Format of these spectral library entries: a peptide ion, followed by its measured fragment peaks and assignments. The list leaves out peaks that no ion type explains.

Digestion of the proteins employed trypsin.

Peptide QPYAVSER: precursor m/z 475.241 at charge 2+
136.076 999 Y immonium
158.093 129 y_1-NH3
159.113 35 internal VS-CO
175.119 843 y_1
187.108 211 internal VS
207.113 93 internal YA-CO
208.108 516 b_2-H2O
209.092 241 b_2-NH3
217.081 52 internal SE
235.108 116 internal YA
287.135 43 y_2-NH3
304.161 57 y_2
372.156 161 b_3-NH3
374.167 42 y_3-NH3
391.194 563 y_3
443.192 69 b_4-NH3
466.235 749 precursor-H2O(2+)
490.262 402 y_4
561.298 360 y_5
628.308 37 b_6-H2O
724.361 680 y_6
Conf.: 0.99